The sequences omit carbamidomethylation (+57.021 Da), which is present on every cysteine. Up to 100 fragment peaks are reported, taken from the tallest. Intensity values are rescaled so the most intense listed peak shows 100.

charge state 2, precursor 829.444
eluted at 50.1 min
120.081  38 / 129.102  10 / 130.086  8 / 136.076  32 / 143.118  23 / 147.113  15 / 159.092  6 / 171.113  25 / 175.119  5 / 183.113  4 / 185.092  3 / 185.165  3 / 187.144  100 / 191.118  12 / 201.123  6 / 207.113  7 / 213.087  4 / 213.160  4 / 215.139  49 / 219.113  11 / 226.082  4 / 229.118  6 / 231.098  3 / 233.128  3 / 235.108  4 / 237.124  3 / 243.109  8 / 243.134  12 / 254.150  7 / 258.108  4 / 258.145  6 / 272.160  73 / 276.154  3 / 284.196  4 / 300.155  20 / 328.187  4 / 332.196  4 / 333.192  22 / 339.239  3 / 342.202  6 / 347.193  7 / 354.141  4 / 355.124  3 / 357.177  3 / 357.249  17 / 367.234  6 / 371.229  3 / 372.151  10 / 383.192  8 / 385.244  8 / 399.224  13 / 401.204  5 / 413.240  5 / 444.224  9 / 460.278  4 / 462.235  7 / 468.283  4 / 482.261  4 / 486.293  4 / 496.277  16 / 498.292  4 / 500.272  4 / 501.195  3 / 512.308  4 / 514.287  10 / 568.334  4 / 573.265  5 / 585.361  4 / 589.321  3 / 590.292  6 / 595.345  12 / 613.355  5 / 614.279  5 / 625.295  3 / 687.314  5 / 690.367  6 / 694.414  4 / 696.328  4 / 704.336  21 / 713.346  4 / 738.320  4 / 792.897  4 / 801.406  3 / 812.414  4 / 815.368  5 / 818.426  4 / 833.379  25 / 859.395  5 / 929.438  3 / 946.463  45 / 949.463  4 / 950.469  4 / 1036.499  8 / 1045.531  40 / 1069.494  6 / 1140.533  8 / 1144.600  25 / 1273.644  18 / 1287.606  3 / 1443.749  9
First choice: TLGLEVVLENQEWK
Confidence: confident, 99%
Theoretical neutral mass: 1656.8723 Da
Cleavages seen: 12 of 13
Source protein: Oligopeptide transport system permease protein B (oppA, B6EH49)
Organism: Aliivibrio salmonicida
Precursor neutral mass: 1656.873 Da
Interpreted peaks: 147.113 is y1, 333.192 is y2, 462.235 is y3, 590.292 is y4, 704.336 is y5, 833.379 is y6, 946.463 is y7, 1045.531 is y8, 1144.600 is y9, 1273.644 is y10, 1443.749 is y12, 215.139 is b2, 272.160 is b3, 385.244 is b4, 514.287 is b5, 613.355 is b6, 129.102 is y1-H2O, 130.086 is y1-NH3, 444.224 is y3-H2O, 573.265 is y4-NH3, 687.314 is y5-NH3, 815.368 is y6-H2O, 929.438 is y7-NH3, 254.150 is b3-H2O, 367.234 is b4-H2O, 496.277 is b5-H2O, 595.345 is b6-H2O, 694.414 is b7-H2O, 187.144 is a2, 357.249 is a4, 486.293 is a5, 585.361 is a6, 143.118 is int. LG-CO, 171.113 is int. LG, 185.165 is int. VL-CO, 201.123 is int. EV-CO, 213.160 is int. VL, 229.118 is int. EV, 243.109 is int. NQ, 243.134 is int. LE, 258.108 is int. QE, 284.196 is int. LGL, 300.155 is int. GLE, 328.187 is int. EVV, 342.202 is int. LEV, 354.141 is int. ENQ-H2O, 357.177 is int. LEN, 372.151 is int. ENQ, 399.224 is int. GLEV, 413.240 is int. LGLE, 501.195 is int. ENQE, 159.092 is immonium W
Looks chimeric with: AFLVDEHAADAFYSMQTELAEK (3+), giving 219.113 is b2, 276.154 is y2, 332.196 is b3, 347.193 is y3, 460.278 is y4, 589.321 is y5, 690.367 is y6, 818.426 is y7, 949.463 is y8, 1036.499 is y9, 1069.494 is b10, 1140.533 is b11, 1287.606 is b12

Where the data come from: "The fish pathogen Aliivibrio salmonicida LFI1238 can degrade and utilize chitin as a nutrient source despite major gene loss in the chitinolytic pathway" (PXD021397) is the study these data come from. Taxonomy: Aliivibrio salmonicida LFI1238. Sample details: strain: LFI1238; medium: minimal medium with 1% beta-chitin as sole carbon source; time: mid-exponential phase. The digest was prepared with trypsin. Precursors were fragmented using HCD; instrument: Q Exactive.